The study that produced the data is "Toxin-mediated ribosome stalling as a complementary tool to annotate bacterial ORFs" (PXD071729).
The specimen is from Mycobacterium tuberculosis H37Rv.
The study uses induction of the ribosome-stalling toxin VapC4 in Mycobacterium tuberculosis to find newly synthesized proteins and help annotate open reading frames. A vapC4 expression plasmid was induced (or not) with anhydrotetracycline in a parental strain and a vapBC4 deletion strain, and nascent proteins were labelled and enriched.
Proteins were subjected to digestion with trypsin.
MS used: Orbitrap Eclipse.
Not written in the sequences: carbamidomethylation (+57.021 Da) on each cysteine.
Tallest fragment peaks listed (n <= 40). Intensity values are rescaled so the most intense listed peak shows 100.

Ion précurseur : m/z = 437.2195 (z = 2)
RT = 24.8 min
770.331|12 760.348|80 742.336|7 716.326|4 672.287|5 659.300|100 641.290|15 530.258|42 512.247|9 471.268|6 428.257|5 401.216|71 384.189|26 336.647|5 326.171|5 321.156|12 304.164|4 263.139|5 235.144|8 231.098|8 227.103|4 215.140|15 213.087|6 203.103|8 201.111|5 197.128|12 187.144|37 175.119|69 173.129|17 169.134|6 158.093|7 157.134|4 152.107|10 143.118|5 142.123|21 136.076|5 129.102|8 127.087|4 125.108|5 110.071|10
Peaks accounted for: 158.093 y1-NH3; 175.119 y1; 187.144 a2; 197.128 b2-H2O; 203.103 TE-CO internal; 213.087 TE-H2O internal; 215.140 b2; 227.103 EP internal; 231.098 TE internal; 304.164 y2; 326.171 b3-H2O; 384.189 y3-NH3; 401.216 y3; 512.247 y4-H2O; 530.258 y4; 641.290 y5-H2O; 659.300 y5; 742.336 y6-H2O; 760.348 y6
Rank 1: LTEEPER
Probability: 99%
Modifications: none
Chemical formula: C36H60N10O15
Precursor error: +0.6 ppm
Share of listed intensity explained: 77%
Cleavages seen: 6 of 6
Species: Mycobacterium tuberculosis
Measured neutral mass: 872.424 Da